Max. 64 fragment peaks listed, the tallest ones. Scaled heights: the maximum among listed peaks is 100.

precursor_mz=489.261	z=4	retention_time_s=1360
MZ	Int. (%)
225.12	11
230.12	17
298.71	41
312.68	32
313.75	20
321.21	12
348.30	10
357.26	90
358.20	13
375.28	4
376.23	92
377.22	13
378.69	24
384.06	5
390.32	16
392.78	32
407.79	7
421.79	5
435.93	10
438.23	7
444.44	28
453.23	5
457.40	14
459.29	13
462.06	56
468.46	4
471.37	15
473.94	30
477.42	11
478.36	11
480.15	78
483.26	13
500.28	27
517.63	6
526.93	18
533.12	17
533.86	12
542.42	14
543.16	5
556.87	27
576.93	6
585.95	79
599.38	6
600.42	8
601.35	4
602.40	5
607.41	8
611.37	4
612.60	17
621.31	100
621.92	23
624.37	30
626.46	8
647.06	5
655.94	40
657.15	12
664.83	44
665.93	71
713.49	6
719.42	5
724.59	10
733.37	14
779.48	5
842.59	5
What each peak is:
y1 +K[+229.1629]	376.23
y3 +HL	626.46
y4 +S	713.49
y4++	357.26
y5 +E	842.59
y5++	421.79
y7++ +QL	542.42
y8++ +S	585.95
y9++ +C[+57.0215]	665.93
y9+++	444.44
b3 +[+229.1629]-QEH	624.37
b3++	312.68
b4++ +C[+57.0215]	392.78
b6++ +SQ	500.28
b7++ +L	556.87
b8++ +E	621.31
b9++ +S	664.83
b10++ +H	733.37
y2-H2O	471.37
b9-H2O++	655.94
a2	459.29
y1 M+1	377.22
Candidates:
  [+229.1629]-QEHC[+57.0215]SQLESHLK[+229.1629] - confident
Modifications: a TMT 6/10/11-plex tag on the N-terminus, carbamidomethylation on C4 and a TMT 6/10/11-plex tag on K12
Formula: C77[13C]8H138N22[15N]2O26S
Calculated monoisotopic mass: 1953.0144 Da
Explained intensity: 57%
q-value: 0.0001
Protein: Early endosome antigen 1 (EEA1, Q15075)
Observed mass: 1953.015 Da
Residues the ladder does not order: Q1-H3

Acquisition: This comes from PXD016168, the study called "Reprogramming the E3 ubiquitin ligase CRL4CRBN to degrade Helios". Organism: Homo sapiens. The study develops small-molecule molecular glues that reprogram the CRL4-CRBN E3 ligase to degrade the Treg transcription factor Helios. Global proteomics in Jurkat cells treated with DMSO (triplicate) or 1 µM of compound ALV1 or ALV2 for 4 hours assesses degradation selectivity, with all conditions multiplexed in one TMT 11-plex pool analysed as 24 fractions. The digestion used trypsin. Which instrument and fragmentation? Orbitrap Fusion Lumos and CID. Fragment masses are of low resolution, good to about 0.5 m/z.